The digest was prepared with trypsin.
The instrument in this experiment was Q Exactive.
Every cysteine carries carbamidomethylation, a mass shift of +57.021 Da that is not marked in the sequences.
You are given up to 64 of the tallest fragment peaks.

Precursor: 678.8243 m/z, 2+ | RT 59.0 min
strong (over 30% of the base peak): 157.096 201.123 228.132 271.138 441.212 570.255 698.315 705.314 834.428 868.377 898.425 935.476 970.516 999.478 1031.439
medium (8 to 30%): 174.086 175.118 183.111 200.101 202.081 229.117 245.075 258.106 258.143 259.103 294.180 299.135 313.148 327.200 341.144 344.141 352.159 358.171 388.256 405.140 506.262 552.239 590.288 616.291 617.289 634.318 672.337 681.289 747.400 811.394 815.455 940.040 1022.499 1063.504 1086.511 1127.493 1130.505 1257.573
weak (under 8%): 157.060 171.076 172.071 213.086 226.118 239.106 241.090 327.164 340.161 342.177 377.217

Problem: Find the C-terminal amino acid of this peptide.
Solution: Lysine, written K.

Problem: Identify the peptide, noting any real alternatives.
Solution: VGNSTSIQEM(+15.99)FK, 99%

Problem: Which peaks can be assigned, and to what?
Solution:
y7: 898.43
y5: 698.32
y7-CH4SO: 834.43
y8: 999.48
y4: 570.26
b3: 271.14
b2: 157.10
y8-CH4SO: 935.48
y3: 441.21
y6: 811.39
y9: 1086.51
y11: 1257.57
y4-CH4SO: 506.26
y2: 294.18
b4: 358.17
y6-CH4SO: 747.40
y5-CH4SO: 634.32
GNS internal: 259.10
QEM(+15.99) internal: 405.14
y5-NH3: 681.29
b4-NH3: 341.14
y4-H2O: 552.24
y3-CH4SO: 377.22
b4-H2O: 340.16
GNS-H2O internal: 241.09

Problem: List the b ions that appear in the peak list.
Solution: b2, b3 and b4.

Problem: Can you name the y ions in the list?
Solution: y2, y3, y4, y5, y6, y7, y8, y9 and y11.

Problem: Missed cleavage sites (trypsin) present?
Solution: No, none.

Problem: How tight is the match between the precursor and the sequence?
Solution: The calculated m/z equals 678.8268; accordingly, the error equals -3.7 ppm.